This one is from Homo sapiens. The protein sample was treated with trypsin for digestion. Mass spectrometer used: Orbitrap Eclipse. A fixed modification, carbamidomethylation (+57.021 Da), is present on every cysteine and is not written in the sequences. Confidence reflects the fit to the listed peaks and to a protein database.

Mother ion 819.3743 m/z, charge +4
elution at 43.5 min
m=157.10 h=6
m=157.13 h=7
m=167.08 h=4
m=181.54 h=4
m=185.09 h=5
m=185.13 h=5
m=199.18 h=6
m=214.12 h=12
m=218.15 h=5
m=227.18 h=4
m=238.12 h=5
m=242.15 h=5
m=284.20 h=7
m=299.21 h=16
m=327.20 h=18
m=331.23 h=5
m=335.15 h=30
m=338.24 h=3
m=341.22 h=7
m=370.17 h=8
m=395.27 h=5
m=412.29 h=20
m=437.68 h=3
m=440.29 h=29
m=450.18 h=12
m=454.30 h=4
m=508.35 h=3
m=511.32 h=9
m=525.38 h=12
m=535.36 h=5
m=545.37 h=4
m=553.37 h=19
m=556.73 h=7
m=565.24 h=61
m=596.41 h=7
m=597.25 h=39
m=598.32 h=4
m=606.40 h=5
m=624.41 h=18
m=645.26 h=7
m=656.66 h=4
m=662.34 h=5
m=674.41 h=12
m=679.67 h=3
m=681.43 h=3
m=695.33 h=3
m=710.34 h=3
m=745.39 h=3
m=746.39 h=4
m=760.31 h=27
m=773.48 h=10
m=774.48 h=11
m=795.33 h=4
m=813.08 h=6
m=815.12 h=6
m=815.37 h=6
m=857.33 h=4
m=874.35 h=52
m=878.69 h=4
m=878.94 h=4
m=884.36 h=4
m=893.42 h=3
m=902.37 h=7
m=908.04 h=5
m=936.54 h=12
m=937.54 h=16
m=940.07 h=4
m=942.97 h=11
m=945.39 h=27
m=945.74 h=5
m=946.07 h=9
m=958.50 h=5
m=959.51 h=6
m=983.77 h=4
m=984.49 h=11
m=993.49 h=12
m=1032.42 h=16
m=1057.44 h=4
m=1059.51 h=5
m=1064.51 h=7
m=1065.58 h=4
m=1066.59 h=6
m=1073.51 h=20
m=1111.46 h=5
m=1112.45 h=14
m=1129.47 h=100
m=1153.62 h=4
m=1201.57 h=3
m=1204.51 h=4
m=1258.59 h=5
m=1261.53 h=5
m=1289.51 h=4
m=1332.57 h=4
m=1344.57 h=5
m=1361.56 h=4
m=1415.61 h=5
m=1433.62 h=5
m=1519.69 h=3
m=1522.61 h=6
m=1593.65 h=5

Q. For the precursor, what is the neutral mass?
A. 3273.468 Da, where the mass equals 4 times (m/z − 1.00728).

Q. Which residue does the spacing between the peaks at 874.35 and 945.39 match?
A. The residue mass of alanine (A) is 71.04, which matches the gap of 71.04.

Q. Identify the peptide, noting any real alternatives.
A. GVGLLIAGYDDMGPHIFQTCPSANYFDCR
Conf.: 99%

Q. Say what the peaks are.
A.
157.10	b2
157.13	int IA-CO
167.08	int PS-H2O
185.09	int PS
185.13	int IA
199.18	int LL-CO
214.12	b3
227.18	int LL
242.15	int IAG
284.20	int GLL
299.21	a4
327.20	b4
335.15	y2
370.17	int PSAN
412.29	a5
437.68	y6++
440.29	b5
450.18	y3
525.38	a6
535.36	b6-H2O
553.37	b6
556.73	y9-NH3++
565.24	y9++
596.41	a7
597.25	y4
606.40	b7-H2O
624.41	b7
645.26	y10++
681.43	b8
760.31	y5
815.12	precursor-NH3++++
815.37	precursor-NH3++++ isotope
857.33	y6-NH3
874.35	y6
878.94	b17++
884.36	y22+++
908.04	y23+++
942.97	b18++
945.39	y7
945.74	y24+++
946.07	y24+++ isotope
984.49	b19-H2O++
993.49	b19++
1032.42	y8
1064.51	b20-H2O++
1073.51	b20++
1111.46	y9-H2O
1112.45	y9-NH3
1129.47	y9
1289.51	y10
1361.56	y23++

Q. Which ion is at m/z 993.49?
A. The peak at m/z 993.49 is b19++: the first 19 residues (GVGLLIAGYDDMGPHIFQT), charge 2+.

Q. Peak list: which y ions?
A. y2, y3, y4, y5, y6, y7, y8, y9, y10, y22, y23 and y24.

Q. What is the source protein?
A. Proteasome subunit alpha type-1 (PSMA1, P25786), residues 129 to 157.

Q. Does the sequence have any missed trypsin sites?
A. No missed cleavages.